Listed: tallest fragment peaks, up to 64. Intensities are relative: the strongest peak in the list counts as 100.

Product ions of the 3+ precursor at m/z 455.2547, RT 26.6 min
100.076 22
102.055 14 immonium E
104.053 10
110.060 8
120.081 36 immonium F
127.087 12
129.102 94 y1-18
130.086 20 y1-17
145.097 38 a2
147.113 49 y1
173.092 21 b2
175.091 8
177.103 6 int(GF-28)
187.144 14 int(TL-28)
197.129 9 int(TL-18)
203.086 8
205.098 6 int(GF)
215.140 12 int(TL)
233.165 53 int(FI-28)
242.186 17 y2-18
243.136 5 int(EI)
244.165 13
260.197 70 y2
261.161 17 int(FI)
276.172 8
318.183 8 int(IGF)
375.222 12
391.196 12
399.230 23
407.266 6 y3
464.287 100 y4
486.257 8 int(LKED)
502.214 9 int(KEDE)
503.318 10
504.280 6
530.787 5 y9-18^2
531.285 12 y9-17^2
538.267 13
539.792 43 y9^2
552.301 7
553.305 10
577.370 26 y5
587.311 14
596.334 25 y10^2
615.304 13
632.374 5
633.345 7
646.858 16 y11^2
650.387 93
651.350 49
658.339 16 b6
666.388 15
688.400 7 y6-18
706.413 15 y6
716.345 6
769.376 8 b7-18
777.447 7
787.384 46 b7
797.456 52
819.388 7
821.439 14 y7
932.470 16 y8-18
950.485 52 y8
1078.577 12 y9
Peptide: ATLKEDEIGFIK
Est. probability: 99%
Molecular formula: C62H102N14O20
Mass error: +2.0 ppm
Bond coverage: 11 of 11
Species: Cellulophaga lytica
Precursor neutral mass: 1362.742 Da
Residues whose order the peaks leave open: none

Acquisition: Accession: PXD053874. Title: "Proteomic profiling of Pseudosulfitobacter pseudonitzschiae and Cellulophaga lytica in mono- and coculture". Species listed for the study: Cellulophaga lytica and Pseudosulfitobacter pseudonitzschiae. Recorded for this sample: material: cells from agar colonies; medium: RMAR agar (1.2% agar). The digestion used trypsin. Instrument: Orbitrap Exploris 480 (fragmentation by HCD).